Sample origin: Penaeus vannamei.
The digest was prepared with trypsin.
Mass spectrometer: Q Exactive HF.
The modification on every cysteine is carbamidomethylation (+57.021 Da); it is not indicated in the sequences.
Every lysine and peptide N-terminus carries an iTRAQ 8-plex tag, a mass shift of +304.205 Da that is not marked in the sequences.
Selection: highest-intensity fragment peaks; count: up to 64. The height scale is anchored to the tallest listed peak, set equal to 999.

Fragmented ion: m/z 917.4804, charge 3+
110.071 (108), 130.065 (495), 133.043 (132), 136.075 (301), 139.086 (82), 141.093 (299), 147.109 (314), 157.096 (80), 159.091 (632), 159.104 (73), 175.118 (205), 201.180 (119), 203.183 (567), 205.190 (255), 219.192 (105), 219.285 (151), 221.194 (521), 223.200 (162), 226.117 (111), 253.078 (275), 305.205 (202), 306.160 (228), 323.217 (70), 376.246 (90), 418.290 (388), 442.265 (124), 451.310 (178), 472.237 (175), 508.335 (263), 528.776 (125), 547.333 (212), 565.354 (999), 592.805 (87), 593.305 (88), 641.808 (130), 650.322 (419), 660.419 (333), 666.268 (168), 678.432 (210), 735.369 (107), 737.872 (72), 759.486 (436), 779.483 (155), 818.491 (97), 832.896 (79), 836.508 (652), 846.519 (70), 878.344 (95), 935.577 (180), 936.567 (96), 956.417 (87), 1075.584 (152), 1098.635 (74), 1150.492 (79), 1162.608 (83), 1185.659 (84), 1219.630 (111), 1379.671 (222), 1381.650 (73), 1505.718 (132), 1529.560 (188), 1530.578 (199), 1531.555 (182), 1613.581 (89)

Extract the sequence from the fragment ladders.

The 3+ precursor ion, m/z 917.4804, has neutral mass 2749.419 Da.

We read the y series from the C-terminus, starting from water plus a proton (19.018):
y1 451.310: +432.292 = K(+304.21)
y2 508.335: +57.025 = G
y3 565.354: +57.019 = G
y4 678.432: +113.078 = L/I
y5 779.483: +101.051 = T
y6 836.508: +57.025 = G
y7 935.577: +99.069 = V
y8 1098.635: +163.058 = Y
y9 1185.659: +87.024 = S
Subtract the last y ion from the whole peptide (MH+): 1564.77 = an unassigned stretch

b ions in order from the N-terminus, measured from a proton (1.007):
b1 418.290: +417.283 = L/I with the terminal +304.21
b2 547.333: +129.043 = E
b3 660.419: +113.086 = L/I
b4 759.486: +99.067 = V
b5 846.519: +87.033 = S
b7 1075.584: +229.065 = a gap that could be D + N
b8 1162.608: +87.024 = S
b9 1219.630: +57.022 = G
b10 1379.671: +160.041 = C(+57.02)

Across the two ladders, b 1379.671 to the complement of y 1185.659: 186.10 = W

These singly charged ions give only part of the sequence: LELVS[229.065]SGCWSYVGTLGGK. Read L as L or I.

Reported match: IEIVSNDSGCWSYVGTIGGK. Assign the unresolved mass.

The gap of 229.065 is ND, calculated 229.070.
Whole peptide: calculated 2749.421 Da, measured 2749.419.

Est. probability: 0.99
Peak annotations:
ion	m/z
imm C(cam)	133.043
imm Y	136.075
int VG	157.096
imm W	159.091
b1	418.290
y1	451.310
y2	508.335
b2	547.333
y3	565.354
b3	660.419
y4	678.432
b4	759.486
y5	779.483
y6-H2O	818.491
y6	836.508
b5	846.519
y7	935.577
b7	1075.584
y8	1098.635
b8	1162.608
y9	1185.659
b9	1219.630
b10	1379.671